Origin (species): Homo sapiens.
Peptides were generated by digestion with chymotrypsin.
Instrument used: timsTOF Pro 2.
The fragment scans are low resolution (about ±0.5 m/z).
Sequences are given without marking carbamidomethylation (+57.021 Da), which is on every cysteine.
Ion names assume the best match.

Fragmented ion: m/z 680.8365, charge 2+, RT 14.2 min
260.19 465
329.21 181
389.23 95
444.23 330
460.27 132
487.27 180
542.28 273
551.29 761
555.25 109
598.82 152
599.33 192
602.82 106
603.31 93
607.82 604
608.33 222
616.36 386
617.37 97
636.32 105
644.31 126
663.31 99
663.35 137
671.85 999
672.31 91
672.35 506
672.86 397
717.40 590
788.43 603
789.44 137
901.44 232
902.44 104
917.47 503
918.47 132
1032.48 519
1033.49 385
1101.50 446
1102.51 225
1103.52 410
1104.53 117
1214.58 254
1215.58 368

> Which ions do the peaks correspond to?
671.85 prec-18(2+)
551.29 b11(2+)
607.82 b12(2+)
788.43 y7
717.40 y6
1032.48 y9
917.47 y8
260.19 y2
1101.50 b11
1103.52 y10
616.36 y5
1033.49 y9 M+1
444.23 b5
1214.58 b12
901.44 b9
1102.51 b11 M+1
599.33 y5-17
329.21 b4
789.44 y7 M+1
460.27 y4
918.47 y8 M+1
644.31 b7
1104.53 y10 M+1
555.25 b6-18
602.82 y11(2+)
902.44 b9 M+1
617.37 y5 M+1
389.23 y3

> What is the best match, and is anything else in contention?
VGTADEATRAEIQ 0.99